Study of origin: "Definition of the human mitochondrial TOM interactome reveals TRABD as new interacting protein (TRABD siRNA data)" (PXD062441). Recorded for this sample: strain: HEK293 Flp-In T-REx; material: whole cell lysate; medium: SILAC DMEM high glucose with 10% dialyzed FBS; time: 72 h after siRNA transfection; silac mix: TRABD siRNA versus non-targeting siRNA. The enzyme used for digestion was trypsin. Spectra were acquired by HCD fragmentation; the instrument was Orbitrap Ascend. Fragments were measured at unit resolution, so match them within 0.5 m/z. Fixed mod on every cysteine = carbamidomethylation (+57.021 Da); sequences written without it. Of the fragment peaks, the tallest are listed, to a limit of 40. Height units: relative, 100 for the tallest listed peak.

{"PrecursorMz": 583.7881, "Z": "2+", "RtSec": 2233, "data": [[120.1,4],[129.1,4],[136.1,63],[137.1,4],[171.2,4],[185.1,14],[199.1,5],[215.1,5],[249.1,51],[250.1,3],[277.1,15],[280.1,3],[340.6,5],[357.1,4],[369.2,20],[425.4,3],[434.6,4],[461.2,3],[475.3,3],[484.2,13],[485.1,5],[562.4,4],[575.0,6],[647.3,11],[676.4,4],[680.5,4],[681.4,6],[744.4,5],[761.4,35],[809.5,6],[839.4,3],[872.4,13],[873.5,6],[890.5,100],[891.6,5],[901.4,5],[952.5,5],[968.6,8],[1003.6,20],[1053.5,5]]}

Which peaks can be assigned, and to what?
y1 at 185.1, a2 at 249.1, b2 at 277.1, y2-H2O at 280.1, y3 at 369.2, y4 at 484.2, y4 M+1 at 485.1, precursor-H2O++ at 575.0, y5 at 647.3, y6-NH3 at 744.4, y6 at 761.4, y7-H2O at 872.4, y7-H2O M+1 at 873.5, y7 at 890.5, y7 M+1 at 891.6, y8 at 1003.6

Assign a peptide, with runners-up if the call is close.
#1 YLENYDAIR[Label:13C(6)15N(4)] (0.99)

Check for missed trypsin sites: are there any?
None.

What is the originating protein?
Ubiquitin carboxyl-terminal hydrolase isozyme L3 (UCHL3, P15374), residues 137 to 145.

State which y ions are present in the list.
y1, y3, y4, y5, y6, y7 and y8.